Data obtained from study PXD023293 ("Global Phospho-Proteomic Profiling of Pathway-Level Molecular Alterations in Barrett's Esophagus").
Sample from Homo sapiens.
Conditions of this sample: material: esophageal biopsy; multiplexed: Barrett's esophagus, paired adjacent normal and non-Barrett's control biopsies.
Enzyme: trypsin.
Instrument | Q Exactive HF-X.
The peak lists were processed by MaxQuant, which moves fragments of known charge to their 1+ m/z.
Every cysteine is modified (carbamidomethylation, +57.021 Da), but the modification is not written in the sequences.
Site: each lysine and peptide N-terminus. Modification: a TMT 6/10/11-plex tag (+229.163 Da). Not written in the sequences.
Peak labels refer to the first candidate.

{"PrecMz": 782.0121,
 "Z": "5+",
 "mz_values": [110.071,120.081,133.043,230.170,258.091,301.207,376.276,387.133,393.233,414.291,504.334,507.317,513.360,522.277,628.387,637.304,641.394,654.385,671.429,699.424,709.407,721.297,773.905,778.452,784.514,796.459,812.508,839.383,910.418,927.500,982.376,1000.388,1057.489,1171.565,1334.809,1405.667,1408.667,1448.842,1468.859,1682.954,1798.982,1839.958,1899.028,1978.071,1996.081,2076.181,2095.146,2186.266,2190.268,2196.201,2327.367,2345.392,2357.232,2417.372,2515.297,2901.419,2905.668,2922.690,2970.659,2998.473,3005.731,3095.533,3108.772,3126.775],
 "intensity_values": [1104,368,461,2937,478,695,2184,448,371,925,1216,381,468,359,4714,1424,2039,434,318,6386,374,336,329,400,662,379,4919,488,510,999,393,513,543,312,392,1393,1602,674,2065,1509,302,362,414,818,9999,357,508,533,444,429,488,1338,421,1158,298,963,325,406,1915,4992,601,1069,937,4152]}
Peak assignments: y1 +K (376.276), y2 +Q (504.334), y3 +H (641.394), y4 +H (778.452), y7 +KWF (1468.859), y9 +VD (1682.954), y11 +TD (1899.028), y12 +P (1996.081), y13 +V (2095.146), y14 +T (2196.201), b1 +A (301.207), b2 +I (414.291), b3 +V (513.360), b4 +D (628.387), b5 +A (699.424), b6 +L (812.508), y12-H2O (1978.071), a5 (671.429), a6 (784.514), internal PC (258.091), internal PCE (387.133), imm H (110.071), imm F (120.081), imm C(cam) (133.043), intact tag (230.170)
Proposed peptide: AIVDALPPPCESACTVPTDVDKWFHHQK
Confidence: 99%
Modified residues: only the fixed ones; Theoretical neutral mass: 3905.0213 Da; Bonds covered: 16 of 27; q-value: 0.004; Taxon: Homo sapiens; Measured neutral mass: 3905.024 Da; Residues whose order the peaks leave open: P7-C14, T18-D19, V20-D21, K22-F24